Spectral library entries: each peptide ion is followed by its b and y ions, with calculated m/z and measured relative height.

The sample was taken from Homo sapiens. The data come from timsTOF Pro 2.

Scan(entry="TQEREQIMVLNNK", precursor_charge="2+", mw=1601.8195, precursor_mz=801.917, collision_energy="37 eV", x=[261.1557, 375.1987, 488.2827, 587.3511, 644.2998, 718.3916, 772.3584, 885.4424, 1016.4830, 1115.5514, 1228.6354, 1342.6783], rel=[1000, 610, 792, 624, 480, 273, 312, 597, 571, 779, 922, 792], assignment=["y2", "y3", "y4", "y5", "b5", "y6", "b6", "b7", "b8", "b9", "b10", "b11"])

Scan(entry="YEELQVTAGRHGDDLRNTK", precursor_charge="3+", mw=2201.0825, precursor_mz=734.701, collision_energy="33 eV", x=[293.1132, 422.1558, 528.2651, 535.2399, 574.2908, 631.3886, 663.2985, 670.3449, 671.3309, 720.8688, 728.8444, 762.3668, 770.4030, 786.3578, 834.4323, 863.4146, 890.9743, 918.4639, 955.4955, 1020.0168, 1055.5228, 1147.5742], rel=[287, 594, 755, 951, 259, 350, 350, 336, 434, 1000, 734, 665, 357, 510, 741, 406, 636, 413, 448, 238, 147, 105], assignment=["b2", "b3", "y9++", "b4", "b10++", "y5", "b5", "y12++", "b12++", "y13++", "b13++", "b6", "y14++", "b14++", "y15++", "b7", "y16++", "y8", "y17++", "y18++", "y9", "b10"])

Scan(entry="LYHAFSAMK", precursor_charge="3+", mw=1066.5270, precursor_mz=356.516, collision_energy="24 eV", x=[278.1533, 349.1904, 396.1971, 414.2136, 436.2224, 477.7287, 583.2908, 632.3191, 654.3279, 719.3511, 790.3882, 791.3868], rel=[562, 354, 1000, 546, 185, 569, 215, 354, 500, 331, 154, 154], assignment=["y2", "y3", "y7++", "b3", "y4", "y8++", "y5", "b5", "y6", "b6", "b7", "y7"])

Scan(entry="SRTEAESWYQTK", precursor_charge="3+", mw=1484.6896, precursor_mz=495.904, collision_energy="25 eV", x=[337.6588, 474.2145, 474.2307, 539.2824, 545.2678, 674.3104, 725.3617, 761.3424, 812.3937, 947.4218], rel=[965, 513, 1000, 452, 713, 548, 609, 583, 644, 374], assignment=["b6++", "b8++", "b4", "y4", "b5", "b6", "y5", "b7", "y6", "b8"])

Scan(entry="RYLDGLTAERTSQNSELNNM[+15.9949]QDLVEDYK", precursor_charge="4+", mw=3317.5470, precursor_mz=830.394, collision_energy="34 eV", x=[425.2031, 548.2827, 554.2457, 635.7846, 638.8359, 653.3141, 682.3519, 692.8061, 746.3812, 766.3981, 803.4026, 813.8694, 819.4359, 846.9186, 881.4251, 911.4399, 967.9819, 1009.4836, 1019.5156, 1025.0034, 1082.0249, 1155.5426, 1156.5190, 1270.5620, 1333.6274, 1384.6050], rel=[314, 91, 215, 611, 570, 620, 364, 545, 711, 322, 793, 719, 446, 479, 248, 909, 653, 355, 405, 339, 463, 1000, 504, 611, 380, 298], assignment=["y3", "b4", "y4", "y10++", "b11++", "y5", "b12++", "y11++", "b13++", "y6", "b14++", "y13++", "b7", "b15++", "y7", "b16++", "b17++", "y8", "b9", "b18++", "b19++", "b20++", "y9", "y10", "b23++", "y11"])

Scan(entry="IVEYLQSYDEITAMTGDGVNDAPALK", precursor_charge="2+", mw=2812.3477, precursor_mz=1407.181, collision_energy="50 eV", x=[342.2024, 428.2867, 499.3239, 614.3508, 618.3497, 728.3937, 746.4083, 884.4836, 996.5037, 999.5106, 1056.5320, 1111.5306, 1157.5797, 1288.6202, 1353.6572, 1359.6573, 1454.7050, 1460.7050, 1525.7421], rel=[721, 896, 1000, 477, 546, 663, 523, 291, 267, 267, 337, 302, 116, 116, 500, 791, 116, 116, 116], assignment=["b3", "y4", "y5", "y6", "b5", "y7", "b6", "y9", "b8", "y10", "y11", "b9", "y12", "y13", "b11", "y14", "b12", "y15", "b13"])

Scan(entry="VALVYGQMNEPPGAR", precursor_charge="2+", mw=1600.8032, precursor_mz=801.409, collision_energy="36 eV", x=[284.1969, 383.2653, 400.2303, 497.2831, 626.3256, 740.3686, 862.4492, 871.4091, 976.4921, 999.4677, 1056.4891, 1105.5347, 1219.5525], rel=[872, 829, 943, 686, 457, 957, 543, 729, 929, 1000, 157, 586, 171], assignment=["b3", "b4", "y4", "y5", "y6", "y7", "b8", "y8", "b9", "y9", "y10", "b10", "y11"])

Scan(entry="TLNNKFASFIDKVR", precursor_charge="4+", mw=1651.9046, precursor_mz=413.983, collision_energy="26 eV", x=[274.1874, 402.2823, 468.2691, 517.3093, 605.8508, 626.3220, 630.3933, 690.3695, 777.4617, 864.4938, 876.4574, 935.5309, 1082.5994], rel=[372, 1000, 430, 562, 636, 471, 785, 521, 314, 479, 339, 735, 198], assignment=["y2", "y3", "y8++", "y4", "y10++", "b11++", "y5", "b12++", "y6", "y7", "b8", "y8", "y9"])

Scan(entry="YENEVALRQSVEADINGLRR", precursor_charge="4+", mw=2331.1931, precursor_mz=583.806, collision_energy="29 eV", x=[293.1132, 364.7299, 407.1561, 457.7620, 501.3256, 522.2833, 536.1987, 571.8174, 615.3335, 615.3685, 635.2672, 679.3628, 706.3043, 728.4526, 843.4796, 849.4739, 914.5167, 1001.4974, 1043.5592], rel=[286, 369, 277, 834, 401, 258, 249, 1000, 392, 51, 355, 774, 46, 253, 240, 152, 286, 286, 300], assignment=["b2", "y6++", "b3", "y8++", "y4", "y9++", "b4", "y10++", "y11++", "y5", "b5", "y12++", "b6", "y6", "y7", "y15++", "y8", "b18++", "y9"])

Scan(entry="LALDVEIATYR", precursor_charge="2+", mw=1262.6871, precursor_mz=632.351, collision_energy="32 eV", x=[338.1823, 413.2395, 439.2299, 510.2671, 512.3079, 623.3511, 641.3505, 752.3937, 754.4345, 825.4716, 851.4622, 966.4891, 1079.5731, 1150.6102], rel=[70, 153, 204, 645, 83, 515, 99, 1000, 151, 53, 573, 734, 266, 75], assignment=["y2", "b4", "y3", "y4", "b5", "y5", "b6", "y6", "b7", "b8", "y7", "y8", "y9", "y10"])